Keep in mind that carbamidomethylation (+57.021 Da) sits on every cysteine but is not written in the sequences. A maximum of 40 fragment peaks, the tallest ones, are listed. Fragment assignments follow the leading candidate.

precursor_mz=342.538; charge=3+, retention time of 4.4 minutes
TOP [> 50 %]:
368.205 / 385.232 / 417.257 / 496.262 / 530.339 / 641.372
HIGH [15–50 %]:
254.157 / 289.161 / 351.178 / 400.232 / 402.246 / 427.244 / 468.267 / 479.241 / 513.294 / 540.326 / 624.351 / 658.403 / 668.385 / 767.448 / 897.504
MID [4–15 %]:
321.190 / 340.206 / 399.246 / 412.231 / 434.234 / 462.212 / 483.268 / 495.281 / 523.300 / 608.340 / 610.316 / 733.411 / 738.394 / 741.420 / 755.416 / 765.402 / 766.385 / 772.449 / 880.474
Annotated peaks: 417.257 = y3; 530.339 = y4; 658.403 = y5; 772.449 = y6; 254.157 = b2; 368.205 = b3; 496.262 = b4; 399.246 = y3-H2O; 400.232 = y3-NH3; 641.372 = y5-NH3; 321.190 = y5-NH3^2+; 755.416 = y6-NH3; 351.178 = b3-NH3; 479.241 = b4-NH3; 340.206 = a3; 468.267 = a4
Assignment: RPNQLNRK (99%)
Elemental formula: C42H76N18O12
Matched intensity: 58%
Cleavages seen: 4 of 7
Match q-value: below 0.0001
Species: Mus musculus
Neutral mass: 1024.592 Da
Stretches of unproven order: R1-P2, N6-K8

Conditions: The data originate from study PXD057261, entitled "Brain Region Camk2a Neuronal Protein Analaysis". Taxon: Mus musculus. The sample: extract: BONCAT-labelled protein enrichment (DBCO beads). Protease for the digest: trypsin. These spectra were measured on timsTOF Pro.